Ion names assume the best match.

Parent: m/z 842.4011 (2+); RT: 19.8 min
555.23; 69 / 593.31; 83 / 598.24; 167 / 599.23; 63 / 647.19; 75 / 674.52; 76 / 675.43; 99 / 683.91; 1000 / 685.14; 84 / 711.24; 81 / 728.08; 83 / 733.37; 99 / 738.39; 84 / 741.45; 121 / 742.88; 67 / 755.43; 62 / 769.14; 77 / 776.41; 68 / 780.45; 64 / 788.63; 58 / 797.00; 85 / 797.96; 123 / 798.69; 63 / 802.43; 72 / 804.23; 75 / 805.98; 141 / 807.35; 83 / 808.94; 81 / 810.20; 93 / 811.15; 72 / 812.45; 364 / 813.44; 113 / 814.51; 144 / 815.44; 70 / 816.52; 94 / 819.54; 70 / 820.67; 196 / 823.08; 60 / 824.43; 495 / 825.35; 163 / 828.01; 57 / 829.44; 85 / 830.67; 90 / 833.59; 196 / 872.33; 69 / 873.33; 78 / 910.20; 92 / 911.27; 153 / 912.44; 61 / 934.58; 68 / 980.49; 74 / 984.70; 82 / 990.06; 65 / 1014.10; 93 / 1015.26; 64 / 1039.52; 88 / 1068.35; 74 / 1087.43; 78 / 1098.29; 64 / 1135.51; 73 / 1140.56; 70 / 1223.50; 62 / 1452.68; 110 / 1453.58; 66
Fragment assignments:
ion	m/z
y5	598.24
y5 M+1	599.23
y12(2+)	683.91
y6	711.24
y13(2+)	741.45
y7	812.45
y7 M+1	813.44
p-H2O(2+)	833.59
b8	872.33
y9	1039.52
y10	1140.56
b11	1223.50
b13	1452.68
b13 M+1	1453.58
Sequence: TTDPETQVTLHNN[Deamidated]GR
How sure: 0.85
Could also be: TTDPETQVTLHN[Deamidated]NGR (confidence 0.10)
The site of the modification is ambiguous.
Theoretical neutral mass: 1682.7860 Da; Error: +1.0 ppm; Bonds covered: 9 of 14; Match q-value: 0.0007; Source protein: Platelet-derived growth factor receptor alpha (Pdgfra, P26618); Residues: 152-166; Observed mass: 1682.788 Da; Stretches of unproven order: P4-E5, Q7-V8, N12-N13, G14-R15

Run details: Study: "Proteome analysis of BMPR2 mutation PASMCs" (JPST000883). The sample originates from Mus musculus. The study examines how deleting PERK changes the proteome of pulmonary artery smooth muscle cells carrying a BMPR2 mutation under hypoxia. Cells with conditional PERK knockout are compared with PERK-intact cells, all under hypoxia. The sample: material: pulmonary artery smooth muscle cells; genotype: BMPR2 mutant, PERK conditional knockout; treatment: hypoxia. The digesting enzyme was trypsin. Which instrument? Orbitrap Fusion ETD. Expect fragment mass errors of up to 0.5 m/z.